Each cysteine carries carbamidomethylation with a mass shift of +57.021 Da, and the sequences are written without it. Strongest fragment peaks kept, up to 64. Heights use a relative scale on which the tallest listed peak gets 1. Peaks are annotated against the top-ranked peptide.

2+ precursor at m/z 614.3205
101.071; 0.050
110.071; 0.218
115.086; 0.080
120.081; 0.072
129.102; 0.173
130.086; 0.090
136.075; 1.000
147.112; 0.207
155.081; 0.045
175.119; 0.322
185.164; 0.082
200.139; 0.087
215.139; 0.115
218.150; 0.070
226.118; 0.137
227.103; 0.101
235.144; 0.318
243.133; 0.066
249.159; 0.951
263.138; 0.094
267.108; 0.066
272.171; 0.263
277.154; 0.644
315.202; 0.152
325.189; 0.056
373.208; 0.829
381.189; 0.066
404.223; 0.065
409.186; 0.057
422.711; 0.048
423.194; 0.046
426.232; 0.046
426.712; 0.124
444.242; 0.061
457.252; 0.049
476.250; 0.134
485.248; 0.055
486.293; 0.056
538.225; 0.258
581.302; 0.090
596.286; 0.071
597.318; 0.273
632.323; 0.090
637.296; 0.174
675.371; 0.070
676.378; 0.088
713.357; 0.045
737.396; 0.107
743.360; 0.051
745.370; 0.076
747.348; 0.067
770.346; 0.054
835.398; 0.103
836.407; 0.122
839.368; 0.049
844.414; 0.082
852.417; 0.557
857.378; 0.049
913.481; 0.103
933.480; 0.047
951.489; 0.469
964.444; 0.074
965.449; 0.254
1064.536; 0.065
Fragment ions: 147.112 is y(1) +K, 218.150 is y(2) +A, 315.202 is y(3) +P, 444.242 is y(4) +E, 581.302 is y(5) +H, 737.396 is y(7) +GV, 852.417 is y(8) +N[Deamidated], 426.712 is y(8)^2, 951.489 is y(9) +V, 476.250 is y(9)^2, 277.154 is b(2) +YL, 129.102 is y(1)-H2O, 130.086 is y(1)-NH3, 200.139 is y(2)-H2O, 426.232 is y(4)-H2O, 835.398 is y(8)-NH3, 933.480 is y(9)-H2O, 249.159 is a(2), 227.103 is internal EP, 267.108 is internal HE, 423.194 is internal GVHE, 110.071 is H immonium, 136.075 is Y immonium
Match: YLVN[Deamidated]GVHEPAK
How sure: 98%
Modified residues: deamidation on N4
Molecular formula: C56H86N14O17
Calculated mass: 1226.6295 Da
Error: -2.5 ppm
Share of listed intensity explained: 52%
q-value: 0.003
Residues the ladder does not order: Y1-L2, G5-V6

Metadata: Protease: trypsin. Tandem mass spectra were obtained by HCD.